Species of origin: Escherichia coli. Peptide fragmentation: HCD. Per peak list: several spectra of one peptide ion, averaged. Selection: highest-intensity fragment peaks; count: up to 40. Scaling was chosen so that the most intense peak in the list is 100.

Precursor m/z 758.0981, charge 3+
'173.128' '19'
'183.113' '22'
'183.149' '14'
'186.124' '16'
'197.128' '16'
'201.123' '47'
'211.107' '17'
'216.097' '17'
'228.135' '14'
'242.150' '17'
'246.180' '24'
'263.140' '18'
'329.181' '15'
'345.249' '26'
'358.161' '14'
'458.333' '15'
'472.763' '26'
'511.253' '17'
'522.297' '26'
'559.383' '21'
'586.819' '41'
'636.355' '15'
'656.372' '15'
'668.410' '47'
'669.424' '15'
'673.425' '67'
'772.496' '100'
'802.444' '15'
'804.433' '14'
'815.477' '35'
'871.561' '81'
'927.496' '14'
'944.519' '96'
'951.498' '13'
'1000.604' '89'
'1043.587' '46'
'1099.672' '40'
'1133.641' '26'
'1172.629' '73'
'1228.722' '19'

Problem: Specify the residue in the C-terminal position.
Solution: K = lysine.

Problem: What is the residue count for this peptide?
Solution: Number of residues: 20.

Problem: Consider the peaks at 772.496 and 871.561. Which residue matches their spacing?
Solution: The observed gap, 99.065, agrees with the residue mass of valine (V), 99.068.

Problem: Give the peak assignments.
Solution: 246.18 is y(2), 345.25 is y(3), 173.13 is y(3)²⁺, 458.33 is y(4), 559.38 is y(5), 673.43 is y(6), 772.50 is y(7), 871.56 is y(8), 1000.60 is y(9), 1099.67 is y(10), 1228.72 is y(11), 802.44 is y(14)²⁺, 242.15 is b(3), 927.50 is b(8)-H2O, 216.10 is NT internal, 228.14 is VQ internal, 329.18 is NTL internal, 358.16 is EVE internal

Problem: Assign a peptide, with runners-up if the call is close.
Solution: AAVQK[Carboxymethyl]LFEVEVEVVNTLVVK
Certainty: high

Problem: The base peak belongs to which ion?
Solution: mz=772.496; ion=y(7); description=the last 7 residues (VNTLVVK), charge 1+

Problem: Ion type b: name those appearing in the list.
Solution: b3.

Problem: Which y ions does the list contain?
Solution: y2, y3, y4, y5, y6, y7, y8, y9, y10, y11 and y14.

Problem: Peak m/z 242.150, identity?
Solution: At m/z 242.150 the ion is b(3), which denotes the first 3 residues (AAV), charge 1+.